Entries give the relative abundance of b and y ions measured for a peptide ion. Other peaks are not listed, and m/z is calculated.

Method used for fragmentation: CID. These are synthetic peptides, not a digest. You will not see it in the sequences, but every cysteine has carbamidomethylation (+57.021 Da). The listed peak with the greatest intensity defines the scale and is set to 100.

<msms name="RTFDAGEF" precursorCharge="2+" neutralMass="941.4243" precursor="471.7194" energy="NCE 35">
<moz>166.09 258.16 295.13 324.66 352.15 389.18 405.22 423.19 520.25 538.21 591.29 648.31 777.35</moz>
<rel_int>35 2 2 1 4 11 3 3 5 2 11 7 100</rel_int>
<ann>"y1" "b2" "y2" "b6^2" "y3" "b7^2" "b3" "y4" "b4" "y5" "b5" "b6" "b7"</ann>
</msms>

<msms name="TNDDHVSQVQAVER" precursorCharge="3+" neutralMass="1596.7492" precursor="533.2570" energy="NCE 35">
<moz>175.12 216.10 301.67 304.16 331.12 341.64 351.20 385.16 403.23 415.23 449.19 458.75 474.27 498.72 562.75 576.81 583.21 598.27 602.33 634.32 647.80 682.28 691.84 701.39 712.33 748.86 769.31 829.45 897.37 916.48 996.44</moz>
<rel_int>4 7 11 12 2 1 10 4 41 2 13 4 100 61 40 2 3 28 95 6 5 8 51 18 6 8 5 2 27 2 14</rel_int>
<ann>"y1" "b2" "y5^2" "y2" "b3" "b6^2" "y6^2" "b7^2" "y3" "y7^2" "b8^2" "y8^2" "y4" "b9^2" "b10^2" "y10^2" "b5" "b11^2" "y5" "y11^2" "b12^2" "b6" "y12^2" "y6" "b13^2" "y13^2" "b7" "y7" "b8" "y8" "b9"</ann>
</msms>

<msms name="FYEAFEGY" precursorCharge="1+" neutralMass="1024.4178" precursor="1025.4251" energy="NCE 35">
<moz>311.14 368.15 440.18 511.22 515.21 586.25 658.29 715.29 787.33 844.35 878.36</moz>
<rel_int>4 2 9 22 16 12 46 18 100 75 3</rel_int>
<ann>"b2" "y3" "b3" "b4" "y4" "y5" "b5" "y6" "b6" "b7" "y7"</ann>
</msms>

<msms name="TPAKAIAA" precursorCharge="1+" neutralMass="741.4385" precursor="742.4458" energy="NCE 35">
<moz>270.14 398.24 469.28 473.31 544.35 582.36 641.40 653.40</moz>
<rel_int>2 18 23 6 6 100 1 100</rel_int>
<ann>"b3" "b4" "b5" "y5" "y6" "b6" "y7" "b7"</ann>
</msms>

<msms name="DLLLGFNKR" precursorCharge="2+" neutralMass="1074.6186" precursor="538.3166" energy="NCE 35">
<moz>175.12 229.12 303.21 311.18 342.20 367.72 417.26 424.26 455.29 480.80 512.31 564.33 621.35 659.38 734.43 847.51</moz>
<rel_int>2 33 2 4 38 24 5 39 5 45 3 13 100 1 64 15</rel_int>
<ann>"y1" "b2" "y2" "y5^2" "b3" "y6^2" "y3" "y7^2" "b4" "y8^2" "b5" "y4" "y5" "b6" "y6" "y7"</ann>
</msms>

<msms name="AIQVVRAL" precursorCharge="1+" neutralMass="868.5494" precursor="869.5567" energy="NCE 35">
<moz>313.19 359.24 412.26 458.31 511.32 557.38 667.42 685.44 738.46 798.52</moz>
<rel_int>33 5 31 6 17 7 100 10 41 11</rel_int>
<ann>"b3" "y3" "b4" "y4" "b5" "y5" "b6" "y6" "b7" "y7"</ann>
</msms>

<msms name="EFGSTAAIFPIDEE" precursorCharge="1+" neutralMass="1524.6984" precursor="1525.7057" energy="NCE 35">
<moz>602.27 664.29 749.34 777.38 862.42 924.45 933.46 1105.54 1134.58 1192.57 1249.59 1378.65 1396.66</moz>
<rel_int>71 7 100 21 14 43 7 29 7 14 100 36 7</rel_int>
<ann>"y5" "b7" "y6" "b8" "y7" "b9" "y8" "y10" "b11" "y11" "y12" "b13" "y13"</ann>
</msms>

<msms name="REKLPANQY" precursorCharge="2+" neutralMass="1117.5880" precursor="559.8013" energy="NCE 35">
<moz>182.08 286.15 310.14 348.21 405.24 414.25 417.23 424.18 469.26 495.22 527.33 592.27 624.38 695.42 705.36 809.46 833.45 962.49</moz>
<rel_int>1 5 8 14 13 29 1 7 38 5 100 79 4 32 11 39 3 1</rel_int>
<ann>"y1" "b2" "y2" "b6^2" "b7^2" "b3" "y7^2" "y3" "b8^2" "y4" "b4" "y5" "b5" "b6" "y6" "b7" "y7" "y8"</ann>
</msms>

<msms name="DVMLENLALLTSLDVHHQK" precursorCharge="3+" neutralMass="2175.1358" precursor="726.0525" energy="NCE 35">
<moz>215.10 346.14 459.23 588.27 645.86 681.38 737.92 794.94 859.47 916.01 981.53</moz>
<rel_int>2 6 3 2 1 5 2 11 44 51 100</rel_int>
<ann>"b2" "b3" "b4" "b5" "y11^2" "y12^2" "y13^2" "y14^2" "y15^2" "y16^2" "y17^2"</ann>
</msms>

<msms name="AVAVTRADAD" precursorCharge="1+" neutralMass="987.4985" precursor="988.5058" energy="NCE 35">
<moz>598.37 648.29 669.40 784.43 818.40 855.47</moz>
<rel_int>9 1 3 100 1 25</rel_int>
<ann>"b6" "y6" "b7" "b8" "y8" "b9"</ann>
</msms>